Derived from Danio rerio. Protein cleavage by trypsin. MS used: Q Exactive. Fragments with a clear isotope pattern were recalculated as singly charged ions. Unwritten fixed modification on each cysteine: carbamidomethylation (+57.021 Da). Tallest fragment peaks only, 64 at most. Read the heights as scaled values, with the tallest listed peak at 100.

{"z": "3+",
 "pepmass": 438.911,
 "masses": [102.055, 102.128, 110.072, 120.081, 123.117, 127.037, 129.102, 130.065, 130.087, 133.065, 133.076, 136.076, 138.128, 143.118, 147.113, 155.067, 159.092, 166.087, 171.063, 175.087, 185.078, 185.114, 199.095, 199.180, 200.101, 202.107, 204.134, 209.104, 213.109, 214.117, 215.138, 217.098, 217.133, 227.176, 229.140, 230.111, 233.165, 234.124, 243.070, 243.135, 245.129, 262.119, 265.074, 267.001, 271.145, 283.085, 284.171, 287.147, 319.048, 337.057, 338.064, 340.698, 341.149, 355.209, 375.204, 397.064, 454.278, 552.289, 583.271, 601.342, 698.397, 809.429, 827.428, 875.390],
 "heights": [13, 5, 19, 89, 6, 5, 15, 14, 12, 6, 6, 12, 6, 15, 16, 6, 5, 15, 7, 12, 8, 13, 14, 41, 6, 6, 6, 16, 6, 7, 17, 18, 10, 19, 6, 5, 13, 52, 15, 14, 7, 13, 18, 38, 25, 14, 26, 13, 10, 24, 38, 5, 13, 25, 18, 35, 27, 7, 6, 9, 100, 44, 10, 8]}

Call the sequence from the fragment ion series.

Precursor: m/z 438.911; charge: 3+; neutral mass: 1313.711 Da.

y ladder (C-terminus first), start = water + proton (19.018):
y1 147.113: +128.095 = K
y2 284.171: +137.058 = H
y3 355.209: +71.038 = A
y4 454.278: +99.069 = V
y5 601.342: +147.064 = F
y6 698.397: +97.055 = P
y7 827.428: +129.031 = E
From the last y ion to the intact peptide (MH+): 487.29 = unidentified residues

b series (read from the N-terminus; start 1.007, a proton):
b2 262.119: +261.112 = possibly F + N
b3 375.204: +113.085 = L/I

Between the cleavages of b 375.204 and y 827.428, by the precursor mass: 113.09 = L/I

These singly charged ions give only part of the sequence: {261.112}LLEPFVAHK. L is written for L/I.

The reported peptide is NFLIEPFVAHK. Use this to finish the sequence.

NF weighs 261.111, for the gap of 261.112.
Peptide mass: 1313.713 Da (calculated).

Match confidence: confident
Fragment annotation:
mz,ion
102.055,imm E
110.072,imm H
120.081,imm F
129.102,y1-H2O
130.087,y1-NH3
147.113,y1
199.180,int. LI-CO
209.104,int. AH
215.138,int. IE-CO
217.133,int. PF-CO
227.176,int. LI
234.124,a2
243.135,int. IE
245.129,int. PF
262.119,b2
284.171,y2
355.209,y3
375.204,b3
454.278,y4
552.289,int. PFVAH
601.342,y5
698.397,y6
809.429,y7-H2O
827.428,y7